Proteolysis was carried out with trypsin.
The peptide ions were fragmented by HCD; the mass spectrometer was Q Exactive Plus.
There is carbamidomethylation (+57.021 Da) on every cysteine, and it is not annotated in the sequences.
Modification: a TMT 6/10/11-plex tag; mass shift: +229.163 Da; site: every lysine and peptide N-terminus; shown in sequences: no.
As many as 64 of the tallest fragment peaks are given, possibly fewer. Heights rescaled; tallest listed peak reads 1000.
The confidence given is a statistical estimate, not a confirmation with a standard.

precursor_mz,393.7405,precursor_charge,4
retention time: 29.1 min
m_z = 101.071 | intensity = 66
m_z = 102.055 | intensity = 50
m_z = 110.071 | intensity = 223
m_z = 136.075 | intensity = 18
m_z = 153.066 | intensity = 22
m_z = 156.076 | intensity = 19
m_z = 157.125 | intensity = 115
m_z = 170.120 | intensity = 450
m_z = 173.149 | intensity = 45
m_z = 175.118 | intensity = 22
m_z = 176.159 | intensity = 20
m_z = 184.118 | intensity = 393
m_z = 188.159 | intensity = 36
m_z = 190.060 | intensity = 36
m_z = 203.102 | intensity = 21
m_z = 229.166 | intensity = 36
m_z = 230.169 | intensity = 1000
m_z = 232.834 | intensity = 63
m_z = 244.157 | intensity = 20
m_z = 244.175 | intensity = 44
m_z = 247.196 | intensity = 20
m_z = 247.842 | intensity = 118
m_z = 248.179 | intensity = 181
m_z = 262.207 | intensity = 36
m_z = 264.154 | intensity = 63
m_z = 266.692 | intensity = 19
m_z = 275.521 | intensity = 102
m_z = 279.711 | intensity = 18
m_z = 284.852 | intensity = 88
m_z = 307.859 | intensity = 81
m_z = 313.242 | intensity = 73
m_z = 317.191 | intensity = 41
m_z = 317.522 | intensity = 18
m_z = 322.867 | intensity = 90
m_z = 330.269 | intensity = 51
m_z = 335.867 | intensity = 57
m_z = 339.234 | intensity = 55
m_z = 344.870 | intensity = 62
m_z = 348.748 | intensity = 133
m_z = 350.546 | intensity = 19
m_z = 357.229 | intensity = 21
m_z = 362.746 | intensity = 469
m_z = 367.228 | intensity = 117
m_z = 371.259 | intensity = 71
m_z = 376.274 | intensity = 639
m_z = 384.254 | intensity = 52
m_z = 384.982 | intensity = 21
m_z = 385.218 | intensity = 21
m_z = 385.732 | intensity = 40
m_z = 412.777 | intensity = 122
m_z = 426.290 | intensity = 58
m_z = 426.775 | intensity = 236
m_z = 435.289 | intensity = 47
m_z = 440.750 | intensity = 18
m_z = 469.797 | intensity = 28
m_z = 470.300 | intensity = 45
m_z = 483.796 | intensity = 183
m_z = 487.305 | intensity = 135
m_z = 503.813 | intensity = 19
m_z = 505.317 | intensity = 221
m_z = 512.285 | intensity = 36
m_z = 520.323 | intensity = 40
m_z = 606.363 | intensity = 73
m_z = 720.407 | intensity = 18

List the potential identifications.
HKQNTEK
Reliability: secure

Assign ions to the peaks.
376.274: y1; 505.317: y2; 606.363: y3; 720.407: y4; 367.228: b1; 184.118: b1^2; 362.746: b2^2; 426.775: b3^2; 284.852: b3^3; 483.796: b4^2; 322.867: b4^3; 487.305: y2-H2O; 244.157: y2-H2O^2; 339.234: a1; 101.071: Q immonium; 102.055: E immonium; 110.071: H immonium; 230.169: intact tag

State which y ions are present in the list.
y1, y2, y3 and y4.

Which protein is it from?
Zinc finger protein 638 (Znf638, Q61464), residues 1934 to 1940 (not unique: other genes encoding it, 1).

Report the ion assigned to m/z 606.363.
The ion y3 accounts for m/z 606.363: the last 3 residues (TEK), charge 1+.

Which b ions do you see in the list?
b1, b2, b3 and b4.